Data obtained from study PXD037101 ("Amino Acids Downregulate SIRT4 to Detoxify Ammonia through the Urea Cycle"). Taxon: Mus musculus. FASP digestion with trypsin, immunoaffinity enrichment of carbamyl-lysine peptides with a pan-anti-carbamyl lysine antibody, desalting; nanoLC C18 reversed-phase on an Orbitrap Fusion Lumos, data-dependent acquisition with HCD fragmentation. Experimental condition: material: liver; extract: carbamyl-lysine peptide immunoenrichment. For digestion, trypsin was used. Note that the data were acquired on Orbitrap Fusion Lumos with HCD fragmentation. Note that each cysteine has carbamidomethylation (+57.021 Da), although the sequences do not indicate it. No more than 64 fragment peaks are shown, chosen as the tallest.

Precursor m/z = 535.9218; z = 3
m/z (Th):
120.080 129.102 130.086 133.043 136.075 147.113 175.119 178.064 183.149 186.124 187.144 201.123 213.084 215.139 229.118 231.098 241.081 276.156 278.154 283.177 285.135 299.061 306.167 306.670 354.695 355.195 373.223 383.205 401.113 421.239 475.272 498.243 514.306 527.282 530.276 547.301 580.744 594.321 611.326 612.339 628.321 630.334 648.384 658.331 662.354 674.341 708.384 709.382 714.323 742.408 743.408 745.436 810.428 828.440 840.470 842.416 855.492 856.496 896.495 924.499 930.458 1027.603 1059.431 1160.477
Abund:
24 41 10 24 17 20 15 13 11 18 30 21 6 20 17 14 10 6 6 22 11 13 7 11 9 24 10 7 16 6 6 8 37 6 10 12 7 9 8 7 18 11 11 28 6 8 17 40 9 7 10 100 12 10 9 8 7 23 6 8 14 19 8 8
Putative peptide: EECCPGKPLNVFR
Estimated confidence: very strong, 99%
Modifications: only the fixed ones; Elemental formula: C68H108N20O21S2; Mass error: -0.2 ppm; Explained intensity: 35%; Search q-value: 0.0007; From protein: Leucine--tRNA ligase, cytoplasmic (Lars1, Q8BMJ2); Protein's organism: Mus musculus; Stretches of unproven order: P5-K7, L9-F12
Peak assignments:
120.080	immonium F
133.043	immonium C(cam)
175.119	y1
231.098	a2
241.081	b2-H2O
283.177	internal-PGK
373.223	y6(2+)
401.113	b3-H2O
514.306	y9(2+)
594.321	y10(2+)
648.384	y5
674.341	y11(2+)
745.436	y6
856.496	y7-NH3
1027.603	y9